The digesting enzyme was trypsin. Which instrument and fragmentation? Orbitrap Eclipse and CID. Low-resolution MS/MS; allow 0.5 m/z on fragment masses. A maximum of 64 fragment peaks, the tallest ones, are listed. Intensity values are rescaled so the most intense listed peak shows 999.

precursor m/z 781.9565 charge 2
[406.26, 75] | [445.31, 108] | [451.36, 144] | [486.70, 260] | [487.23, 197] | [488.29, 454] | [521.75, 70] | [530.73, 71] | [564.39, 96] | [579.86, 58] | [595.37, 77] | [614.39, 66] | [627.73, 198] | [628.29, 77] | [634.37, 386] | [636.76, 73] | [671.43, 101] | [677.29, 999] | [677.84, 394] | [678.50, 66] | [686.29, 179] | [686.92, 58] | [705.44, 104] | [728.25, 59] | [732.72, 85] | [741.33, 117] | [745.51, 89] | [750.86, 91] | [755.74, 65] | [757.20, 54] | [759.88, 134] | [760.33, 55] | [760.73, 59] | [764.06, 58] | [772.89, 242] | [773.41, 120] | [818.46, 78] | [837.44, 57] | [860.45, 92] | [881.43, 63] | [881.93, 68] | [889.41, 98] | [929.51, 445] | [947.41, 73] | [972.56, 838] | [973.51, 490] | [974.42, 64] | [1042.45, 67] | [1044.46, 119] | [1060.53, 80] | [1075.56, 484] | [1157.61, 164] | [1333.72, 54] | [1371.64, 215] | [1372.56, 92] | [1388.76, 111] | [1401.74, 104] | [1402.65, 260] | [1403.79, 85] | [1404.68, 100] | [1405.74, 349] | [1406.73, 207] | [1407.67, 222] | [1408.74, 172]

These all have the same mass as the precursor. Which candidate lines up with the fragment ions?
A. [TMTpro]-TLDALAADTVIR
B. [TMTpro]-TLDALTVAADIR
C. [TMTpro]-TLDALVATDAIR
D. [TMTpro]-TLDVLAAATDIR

A. Totals of matched b and y ions: 12 for A, 9 for B, 9 for C and 6 for D.

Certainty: high
Labelled peaks: 406.26 = b1, 488.29 = y4, 634.37 = b3, 677.29 = a4, 705.44 = b4, 745.51 = y7, 772.89 = parent-H2O++, 818.46 = b5, 889.41 = b6, 929.51 = y9, 1044.46 = y10, 1075.56 = b8, 1157.61 = y11, 1388.76 = b11